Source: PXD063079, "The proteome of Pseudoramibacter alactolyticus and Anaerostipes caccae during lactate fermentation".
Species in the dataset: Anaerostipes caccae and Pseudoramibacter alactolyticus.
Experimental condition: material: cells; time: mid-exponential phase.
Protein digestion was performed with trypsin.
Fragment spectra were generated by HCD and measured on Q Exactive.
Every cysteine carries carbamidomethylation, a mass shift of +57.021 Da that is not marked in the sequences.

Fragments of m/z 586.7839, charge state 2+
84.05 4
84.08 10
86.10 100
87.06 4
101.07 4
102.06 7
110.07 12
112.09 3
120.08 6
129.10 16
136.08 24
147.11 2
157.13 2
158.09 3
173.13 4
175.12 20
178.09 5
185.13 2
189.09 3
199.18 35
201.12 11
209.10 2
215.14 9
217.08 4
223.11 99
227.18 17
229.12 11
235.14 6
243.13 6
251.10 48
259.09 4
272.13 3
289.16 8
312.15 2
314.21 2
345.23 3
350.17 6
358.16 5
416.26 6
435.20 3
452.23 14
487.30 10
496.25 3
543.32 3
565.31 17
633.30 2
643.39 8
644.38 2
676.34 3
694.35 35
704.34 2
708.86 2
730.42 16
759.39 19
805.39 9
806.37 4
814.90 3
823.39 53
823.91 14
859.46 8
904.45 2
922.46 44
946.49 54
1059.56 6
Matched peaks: 175.12 [y1 +R] | 289.16 [y2 +N] | 452.23 [y3 +Y] | 565.31 [y4 +I] | 694.35 [y5 +E] | 823.39 [y6 +E] | 922.46 [y7 +V] | 251.10 [b2 +SY] | 350.17 [b3 +V] | 158.09 [y1-17] | 272.13 [y2-17] | 435.20 [y3-17] | 676.34 [y5-18] | 805.39 [y6-18] | 806.37 [y6-17] | 904.45 [y7-18] | 223.11 [a2] | 201.12 [internal-VE-28] | 215.14 [internal-EI-28] | 229.12 [internal-VE] | 243.13 [internal-EI] | 259.09 [internal-EE] | 358.16 [internal-VEE] | 84.05 [imm. E-18] | 86.10 [imm. L/I] | 87.06 [imm. N] | 102.06 [imm. E] | 112.09 [imm. R-17] | 136.08 [imm. Y]
Peptide: SYVEEIYNR, high
Monoisotopic mass: 1171.5510 Da | Explained intensity: 65% | From protein: Glutamate dehydrogenase (HMP0721_0785, E6MFM4) | Taxon: Pseudoramibacter alactolyticus | Residues whose order the peaks leave open: S1-Y2